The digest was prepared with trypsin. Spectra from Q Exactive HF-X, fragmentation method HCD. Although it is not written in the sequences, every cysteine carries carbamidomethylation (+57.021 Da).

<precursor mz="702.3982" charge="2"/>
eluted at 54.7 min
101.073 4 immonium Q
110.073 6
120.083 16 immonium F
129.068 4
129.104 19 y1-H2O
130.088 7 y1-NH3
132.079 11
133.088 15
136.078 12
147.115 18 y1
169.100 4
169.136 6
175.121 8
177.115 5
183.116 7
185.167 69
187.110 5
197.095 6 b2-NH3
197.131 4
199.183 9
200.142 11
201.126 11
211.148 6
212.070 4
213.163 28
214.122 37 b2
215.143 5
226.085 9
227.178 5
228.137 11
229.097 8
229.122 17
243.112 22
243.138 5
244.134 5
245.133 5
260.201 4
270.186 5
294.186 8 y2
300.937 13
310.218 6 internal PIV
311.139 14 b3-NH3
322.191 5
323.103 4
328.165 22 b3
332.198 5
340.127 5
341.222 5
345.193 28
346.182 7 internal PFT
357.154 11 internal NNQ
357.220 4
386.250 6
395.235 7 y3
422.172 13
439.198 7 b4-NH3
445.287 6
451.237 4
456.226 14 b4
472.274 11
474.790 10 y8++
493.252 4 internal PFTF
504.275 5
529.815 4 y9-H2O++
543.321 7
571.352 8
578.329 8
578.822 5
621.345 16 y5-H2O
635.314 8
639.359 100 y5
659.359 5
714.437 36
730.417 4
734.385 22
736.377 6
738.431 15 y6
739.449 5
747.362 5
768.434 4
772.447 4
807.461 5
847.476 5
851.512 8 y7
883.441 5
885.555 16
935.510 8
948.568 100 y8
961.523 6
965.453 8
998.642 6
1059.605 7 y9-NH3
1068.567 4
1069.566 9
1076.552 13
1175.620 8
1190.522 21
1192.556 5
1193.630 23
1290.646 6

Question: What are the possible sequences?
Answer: VNNQPIVPFTFK (almost certain, 99%)

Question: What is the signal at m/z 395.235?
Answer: m/z 395.235 is assigned as y3, that is, the last 3 residues (TFK), charge 1+.

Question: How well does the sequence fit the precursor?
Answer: Using the theoretical m/z of 702.3877, one obtains an error of +14.9 ppm.

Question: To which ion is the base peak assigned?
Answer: m/z 948.568 = y8; the last 8 residues (PIVPFTFK), charge 1+.